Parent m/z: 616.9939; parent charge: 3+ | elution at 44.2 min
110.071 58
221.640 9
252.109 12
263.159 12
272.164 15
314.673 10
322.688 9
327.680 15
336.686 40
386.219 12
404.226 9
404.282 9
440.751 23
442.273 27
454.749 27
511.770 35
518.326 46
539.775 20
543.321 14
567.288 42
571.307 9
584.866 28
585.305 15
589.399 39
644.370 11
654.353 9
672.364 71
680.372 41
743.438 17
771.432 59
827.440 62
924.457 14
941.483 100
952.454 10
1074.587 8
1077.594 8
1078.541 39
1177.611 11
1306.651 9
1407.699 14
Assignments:
404.226: y3+
567.288: y4+
680.372: y5+
827.440: y6+
941.483: y7+
1078.541: y8+
539.775: y8++
1177.611: y9+
1306.651: y10+
1407.699: y11+
442.273: b1+
221.640: b1++
543.321: b2+
272.164: b2++
672.364: b3+
336.686: b3++
771.432: b4+
386.219: b4++
454.749: b5++
511.770: b6++
585.305: b7++
924.457: y7-NH3+
263.159: b2-H2O++
654.353: b3-H2O+
327.680: b3-H2O++
644.370: a3+
743.438: a4+
252.109: int(HN)
110.071: imm. H
Candidate: (+304.21)-HTEVHNFIYQTR
Assignment confidence: 99%
Could also be: none found
Modifications: a TMTpro tag on the N-terminus
Theoretical neutral mass: 1847.9603 Da
Bond coverage: 9 of 11
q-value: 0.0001
Observed mass: 1847.960 Da

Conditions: Digestion was done with trypsin. The instrument in this experiment was Orbitrap Fusion Lumos.